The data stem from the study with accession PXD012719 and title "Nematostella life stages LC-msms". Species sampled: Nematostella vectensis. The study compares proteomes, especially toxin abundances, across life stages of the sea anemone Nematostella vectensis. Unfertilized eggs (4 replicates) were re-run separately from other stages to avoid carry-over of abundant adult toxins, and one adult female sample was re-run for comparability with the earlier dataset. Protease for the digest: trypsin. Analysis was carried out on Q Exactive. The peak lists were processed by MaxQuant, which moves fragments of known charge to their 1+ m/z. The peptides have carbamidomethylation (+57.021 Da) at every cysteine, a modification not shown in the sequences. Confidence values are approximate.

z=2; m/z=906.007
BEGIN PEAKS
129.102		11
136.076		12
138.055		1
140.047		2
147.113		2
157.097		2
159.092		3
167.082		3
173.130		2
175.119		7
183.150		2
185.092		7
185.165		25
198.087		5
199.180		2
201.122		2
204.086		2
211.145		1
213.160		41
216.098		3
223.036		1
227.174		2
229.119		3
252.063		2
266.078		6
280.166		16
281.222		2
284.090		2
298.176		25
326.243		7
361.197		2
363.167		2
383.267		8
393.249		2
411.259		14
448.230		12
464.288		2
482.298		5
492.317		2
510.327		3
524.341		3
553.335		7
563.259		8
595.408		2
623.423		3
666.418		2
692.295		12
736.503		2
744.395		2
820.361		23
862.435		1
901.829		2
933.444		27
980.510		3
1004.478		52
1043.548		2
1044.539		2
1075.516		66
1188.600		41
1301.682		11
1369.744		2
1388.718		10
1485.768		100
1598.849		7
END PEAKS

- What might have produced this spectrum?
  {"LVLPSLLAALQEDSWR": "99%"}

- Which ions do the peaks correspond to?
  internal-PS-CO = 157.097; imm W = 159.092; internal-PS-H2O = 167.082; internal-SL-CO = 173.130; y1 = 175.119; internal-LP-CO = 183.150; internal-PS = 185.092; a2 = 185.165; internal-LL-CO = 199.180; internal-SL = 201.122; internal-LP = 211.145; b2 = 213.160; internal-LL = 227.174; internal-LPS-H2O = 280.166; internal-LPS = 298.176; b3 = 326.243; y2 = 361.197; internal-LPSL = 411.259; y3 = 448.230; internal-PSLLA = 482.298; b5-H2O = 492.317; b5 = 510.327; internal-PSLLAA = 553.335; y4 = 563.259; y5 = 692.295; b7 = 736.503; y6 = 820.361; y7 = 933.444; y8 = 1004.478; y9 = 1075.516; y10 = 1188.600; y11 = 1301.682; y12 = 1388.718; y13 = 1485.768; y14 = 1598.849